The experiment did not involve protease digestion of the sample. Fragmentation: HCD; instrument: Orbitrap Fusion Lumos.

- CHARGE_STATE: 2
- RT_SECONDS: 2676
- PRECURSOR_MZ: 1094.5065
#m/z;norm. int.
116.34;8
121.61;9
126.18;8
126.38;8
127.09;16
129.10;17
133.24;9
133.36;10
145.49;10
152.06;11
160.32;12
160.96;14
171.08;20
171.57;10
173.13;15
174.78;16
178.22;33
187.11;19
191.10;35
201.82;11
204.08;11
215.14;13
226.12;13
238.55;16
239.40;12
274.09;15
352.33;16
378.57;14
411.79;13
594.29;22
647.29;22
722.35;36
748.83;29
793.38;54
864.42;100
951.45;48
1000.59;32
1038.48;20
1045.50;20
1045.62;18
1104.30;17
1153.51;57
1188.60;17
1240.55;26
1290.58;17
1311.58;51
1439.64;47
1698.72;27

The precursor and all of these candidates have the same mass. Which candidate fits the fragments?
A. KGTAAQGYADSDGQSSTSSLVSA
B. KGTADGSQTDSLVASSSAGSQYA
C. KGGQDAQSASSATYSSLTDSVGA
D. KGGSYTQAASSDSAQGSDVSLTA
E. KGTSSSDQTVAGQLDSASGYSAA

D = KGGSYTQAASSDSAQGSDVSLTA. Looking at matched b and y ions, we get 0 for A, 0 for B, 1 for C, 13 for D and 0 for E.

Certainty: firm, 99%
Peak identities:
- 191.10: y2
- 594.29: b6
- 722.35: b7
- 793.38: b8
- 864.42: b9
- 951.45: b10
- 1038.48: b11
- 1153.51: b12
- 1240.55: b13
- 1311.58: b14
- 1439.64: b15
- 748.83: b16²⁺
- 1698.72: b18
- 226.12: b3-NH3
- 647.29: b14-H2O²⁺
- 187.11: int(VS)
- 215.14: int(LT)